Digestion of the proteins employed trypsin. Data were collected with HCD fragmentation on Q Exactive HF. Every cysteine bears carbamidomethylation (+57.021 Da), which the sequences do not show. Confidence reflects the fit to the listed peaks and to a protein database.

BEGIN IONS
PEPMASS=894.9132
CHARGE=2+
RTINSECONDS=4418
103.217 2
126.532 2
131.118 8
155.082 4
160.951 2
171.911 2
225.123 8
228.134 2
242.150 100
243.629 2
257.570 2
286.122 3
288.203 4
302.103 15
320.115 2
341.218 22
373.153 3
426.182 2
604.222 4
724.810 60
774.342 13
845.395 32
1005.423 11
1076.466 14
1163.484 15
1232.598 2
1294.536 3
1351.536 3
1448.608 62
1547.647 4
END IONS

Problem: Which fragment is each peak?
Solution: y2 +LR = 288.20, y7 = 845.40, y8 +C = 1005.42, y9 +A = 1076.47, y10 +S = 1163.48, y11 +M = 1294.54, y13 +PG = 1448.61, y13 2+ = 724.81, y14 2+ +V = 774.34, b2 +LQ = 242.15, b3 +V = 341.22, b2-NH3 = 225.12, int PG = 155.08, int QV = 228.13, int PGM = 286.12, int PGMS = 373.15, int PGMSAC = 604.22

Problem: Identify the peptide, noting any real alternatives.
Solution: LQVPGMSACPNCGELR (prob. 99%)

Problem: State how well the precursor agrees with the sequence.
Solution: The theoretical value, m/z 894.9131, yields a relative error of +0.1 ppm.

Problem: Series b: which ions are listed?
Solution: b2 and b3.

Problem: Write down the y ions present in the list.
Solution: y2, y7, y8, y9, y10, y11, y13 and y14.